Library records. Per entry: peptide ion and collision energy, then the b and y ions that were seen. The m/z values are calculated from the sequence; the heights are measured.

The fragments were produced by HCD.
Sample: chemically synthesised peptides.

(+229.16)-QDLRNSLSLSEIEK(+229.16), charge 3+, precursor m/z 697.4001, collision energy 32
309.70 1 "y3++"
358.23 4 "b1"
371.72 5 "b4++"
376.28 17 "y1"
428.75 3 "b5++"
472.26 6 "b6++"
473.26 63 "b2"
505.32 24 "y2"
528.80 5 "b7++"
572.32 11 "b8++"
586.34 2 "b3"
618.40 18 "y3"
628.86 10 "b9++"
672.38 10 "b10++"
736.90 28 "b11++"
747.45 11 "y4"
752.93 2 "y11++"
793.44 11 "b12++"
809.47 100 "y12++"
834.48 20 "y5"
857.96 12 "b13++"
866.99 11 "y13++"
947.56 4 "y6"
1034.59 6 "y7"
1056.60 1 "b7"
1143.63 1 "b8"
1147.68 1 "y8"
1234.71 2 "y9"
1256.72 1 "b9"
1348.75 1 "y10"
1472.79 1 "b11"

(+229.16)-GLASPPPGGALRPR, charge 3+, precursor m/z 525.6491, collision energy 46
175.12 8 "y1"
272.17 10 "y2"
287.19 16 "b1"
400.28 44 "b2"
412.25 15 "y8++"
428.27 1 "y3"
460.77 9 "y9++"
471.31 81 "b3"
509.30 2 "y10++"
558.34 100 "b4"
652.39 3 "b12++"
669.42 2 "y6"
726.44 6 "y7"
823.49 19 "y8"
920.54 7 "y9"
1017.60 1 "y10"

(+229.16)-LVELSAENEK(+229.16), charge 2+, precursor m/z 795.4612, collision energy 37
343.25 100 "b1"
376.28 48 "y1"
442.32 55 "b2"
505.32 18 "y2"
571.37 94 "b3"
619.36 36 "y3"
684.45 35 "b4"
748.40 20 "y4"
771.48 33 "b5"
819.44 21 "y5"
842.52 15 "b6"
906.47 39 "y6"
971.56 21 "b7"
1019.56 25 "y7"
1085.60 11 "b8"
1148.60 25 "y8"
1214.65 9 "b9"
1247.67 23 "y9"

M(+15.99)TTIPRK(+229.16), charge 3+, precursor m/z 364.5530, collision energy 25
249.09 4 "b2"
266.69 3 "y2++"
315.22 65 "y3++"
371.76 29 "y4++"
376.28 6 "y1"
422.28 100 "y5++"
472.81 28 "y6++"

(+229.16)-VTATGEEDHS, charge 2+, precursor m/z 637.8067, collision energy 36
243.11 47 "y2"
329.24 24 "b1"
358.14 14 "y3"
430.29 12 "b2"
487.18 4 "y4"
501.32 19 "b3"
585.29 42 "b9++"
602.37 24 "b4"
659.39 17 "b5"
673.24 5 "y6"
788.44 32 "b6"
917.48 27 "b7"
946.37 4 "y9"
1032.50 100 "b8"

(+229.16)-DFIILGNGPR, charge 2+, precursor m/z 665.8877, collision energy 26
175.12 17 "y1"
272.17 10 "y2"
329.19 13 "y3"
345.20 100 "b1"
443.24 8 "y4"
492.27 41 "b2"
500.26 30 "y5"
605.35 65 "b3"
613.34 34 "y6"
718.43 71 "b4"
726.43 51 "y7"
831.52 56 "b5"
839.51 36 "y8"
888.54 21 "b6"
986.58 64 "y9"
1002.58 24 "b7"
1059.60 27 "b8"
1156.66 9 "b9"

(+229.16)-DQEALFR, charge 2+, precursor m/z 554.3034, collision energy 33
175.12 100 "y1"
322.19 8 "y2"
345.20 49 "b1"
435.27 3 "y3"
473.26 9 "b2"
506.31 32 "y4"
602.30 27 "b3"
635.35 3 "y5"
673.34 30 "b4"
763.41 19 "y6"
786.42 36 "b5"
933.49 14 "b6"

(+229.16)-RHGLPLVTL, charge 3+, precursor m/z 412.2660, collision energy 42
132.10 30 "y1"
233.15 21 "y2"
262.17 4 "b2++"
290.68 23 "b3++"
347.22 47 "b4++"
386.27 8 "b1"
395.75 100 "b5++"
452.29 27 "b6++"
501.82 2 "b7++"
523.33 2 "b2"
580.35 6 "b3"
693.44 18 "b4"
790.49 2 "b5"
903.57 6 "b6"

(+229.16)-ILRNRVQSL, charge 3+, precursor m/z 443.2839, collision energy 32
132.10 100 "y1"
219.13 100 "y2"
306.72 44 "b3++"
343.25 35 "b1"
363.74 15 "b4++"
436.76 15 "y7++"
441.80 24 "b5++"
456.34 32 "b2"
491.33 88 "b6++"
493.30 15 "y8++"
555.36 18 "b7++"
602.36 18 "y5"
716.40 38 "y6"

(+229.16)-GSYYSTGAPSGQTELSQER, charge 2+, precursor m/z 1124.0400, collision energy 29
175.12 40 "y1"
537.29 40 "b3"
632.34 20 "y5"
700.35 40 "b4"
787.38 20 "b5"
888.43 20 "b6"
945.45 40 "b7"
1016.49 100 "b8"
1231.59 100 "y11"
1359.65 40 "y13"
1460.70 20 "y14"
1547.73 40 "y15"
1710.79 20 "y16"